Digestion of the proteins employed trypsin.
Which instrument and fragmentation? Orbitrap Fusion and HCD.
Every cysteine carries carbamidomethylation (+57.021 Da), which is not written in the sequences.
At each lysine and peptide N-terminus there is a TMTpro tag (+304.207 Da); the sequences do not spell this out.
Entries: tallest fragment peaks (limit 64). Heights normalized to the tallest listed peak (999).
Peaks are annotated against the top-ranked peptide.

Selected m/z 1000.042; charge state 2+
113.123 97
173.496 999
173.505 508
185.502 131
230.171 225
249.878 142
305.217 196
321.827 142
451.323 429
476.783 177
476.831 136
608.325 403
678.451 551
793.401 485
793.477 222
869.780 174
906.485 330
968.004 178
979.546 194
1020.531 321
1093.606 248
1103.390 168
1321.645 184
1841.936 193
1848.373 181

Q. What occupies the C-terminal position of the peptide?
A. The residue is lysine (K).

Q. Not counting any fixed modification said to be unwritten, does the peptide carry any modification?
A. Yes, it is modified: deamidation on N9.

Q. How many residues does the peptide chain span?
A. 12 residues in total.

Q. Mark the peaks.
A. {"451.32": "y1 +K", "678.45": "y3 +NL", "793.48": "y4 +N[Deamidated]", "979.55": "y5 +W", "1093.61": "y6 +N", "608.33": "b3 +TSD", "793.40": "b5 +AN", "906.49": "b6 +I", "1020.53": "b7 +N", "1321.65": "b9 +WN[Deamidated]", "305.22": "cleaved tag"}

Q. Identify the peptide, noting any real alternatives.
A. TSDANINWN[Deamidated]NLK - confident, 99%

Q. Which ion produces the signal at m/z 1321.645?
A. For m/z 1321.645, the assignment is b9: the first 9 residues (TSDANINWN), charge 1+.

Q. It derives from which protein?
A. Serotransferrin (TF, Q29443, Bos taurus), residues 457 to 468.

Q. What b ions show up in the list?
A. b3, b5, b6, b7 and b9.

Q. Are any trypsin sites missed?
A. It has none.